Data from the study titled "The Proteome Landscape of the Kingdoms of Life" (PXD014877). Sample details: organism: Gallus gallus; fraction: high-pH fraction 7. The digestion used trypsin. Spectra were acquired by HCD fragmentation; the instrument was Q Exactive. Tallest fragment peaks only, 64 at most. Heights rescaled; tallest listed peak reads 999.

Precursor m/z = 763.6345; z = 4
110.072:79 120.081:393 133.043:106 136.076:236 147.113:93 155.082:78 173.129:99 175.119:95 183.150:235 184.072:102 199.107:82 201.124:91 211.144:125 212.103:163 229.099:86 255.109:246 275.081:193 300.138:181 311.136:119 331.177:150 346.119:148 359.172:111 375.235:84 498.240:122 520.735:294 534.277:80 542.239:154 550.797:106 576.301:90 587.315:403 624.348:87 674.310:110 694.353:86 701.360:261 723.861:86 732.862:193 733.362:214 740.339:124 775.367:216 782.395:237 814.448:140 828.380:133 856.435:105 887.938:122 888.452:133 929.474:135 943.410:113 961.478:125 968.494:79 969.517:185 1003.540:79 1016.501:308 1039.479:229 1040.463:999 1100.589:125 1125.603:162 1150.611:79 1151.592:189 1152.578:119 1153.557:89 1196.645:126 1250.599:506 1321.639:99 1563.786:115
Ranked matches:
1. LFLHK[Carboxymethyl]NPEDPSEVPGGFLSDLNPDSLR, 35%
Fragment assignments:
110.072 79 imm H
120.081 393 imm F
133.043 106 ?
136.076 236 ?
147.113 93 ?
155.082 78 ?
173.129 99 ?
175.119 95 y1+
183.150 235 ?
184.072 102 ?
199.107 82 ?
201.124 91 ?
211.144 125 ?
212.103 163 int. PGG
229.099 86 ?
255.109 246 ?
275.081 193 ?
300.138 181 ?
311.136 119 ?
331.177 150 ?
346.119 148 ?
359.172 111 int. PGGF
375.235 84 y3+
498.240 122 ?
520.735 294 ?
534.277 80 ?
542.239 154 ?
550.797 106 ?
576.301 90 ?
587.315 403 y5+
624.348 87 ?
674.310 110 ?
694.353 86 ?
701.360 261 y6+
723.861 86 ?
732.862 193 ?
733.362 214 b12++
740.339 124 ?
775.367 216 ?
782.395 237 ?
814.448 140 y7+
828.380 133 ?
856.435 105 ?
887.938 122 ?
888.452 133 ?
929.474 135 y8+
943.410 113 ?
961.478 125 ?
968.494 79 ?
969.517 185 ?
1003.540 79 ?
1016.501 308 y9+
1039.479 229 ?
1040.463 999 ?
1100.589 125 ?
1125.603 162 ?
1150.611 79 ?
1151.592 189 ?
1152.578 119 b9+
1153.557 89 ?
1196.645 126 ?
1250.599 506 ?
1321.639 99 ?
1563.786 115 ?